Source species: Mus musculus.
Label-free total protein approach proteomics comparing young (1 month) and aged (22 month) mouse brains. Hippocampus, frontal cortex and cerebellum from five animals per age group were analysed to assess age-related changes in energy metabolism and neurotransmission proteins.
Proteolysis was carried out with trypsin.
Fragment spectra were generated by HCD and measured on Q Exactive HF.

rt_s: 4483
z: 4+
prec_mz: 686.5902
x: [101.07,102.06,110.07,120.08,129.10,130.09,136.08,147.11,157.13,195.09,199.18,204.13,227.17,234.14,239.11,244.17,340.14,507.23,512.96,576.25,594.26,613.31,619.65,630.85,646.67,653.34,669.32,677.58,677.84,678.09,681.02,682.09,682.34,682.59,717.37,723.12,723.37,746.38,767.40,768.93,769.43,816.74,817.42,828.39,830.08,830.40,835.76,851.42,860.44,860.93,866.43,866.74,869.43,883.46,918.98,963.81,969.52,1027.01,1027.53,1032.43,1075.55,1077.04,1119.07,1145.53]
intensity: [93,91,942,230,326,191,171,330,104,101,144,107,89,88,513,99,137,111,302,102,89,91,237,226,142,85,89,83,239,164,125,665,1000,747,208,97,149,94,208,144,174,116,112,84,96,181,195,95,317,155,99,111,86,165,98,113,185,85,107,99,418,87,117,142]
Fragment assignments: imm H 110.07, imm F 120.08, y1-H2O 129.10, y1-NH3 130.09, y1 147.11, y2 234.14, b2 239.11, b5 507.23, y14+++ 512.96, b6-H2O 576.25, b6 594.26, y18+++ 646.67, parent-H2O++++ 682.09, parent-NH3++++ 682.34, parent-NH3++++ M+1 682.59, y20+++ 717.37, y21+++ 746.38, y14++ 768.93, y14++ M+1 769.43, y23+++ 816.74, y15-H2O++ 817.42, y24+++ 835.76, b25+++ 866.43, y25+++ 869.43, y16++ 883.46, y17++ 918.98, y18++ 969.52, y19++ 1027.01, y20++ 1075.55, y21++ 1119.07
Putative peptide: HTGPNSPDTANDGFVRLRGLPFGCSK (90%)
Modifications: none
Formula: C118H183N37O37S
Share of listed intensity explained: 64%
Bond coverage: 12 of 25
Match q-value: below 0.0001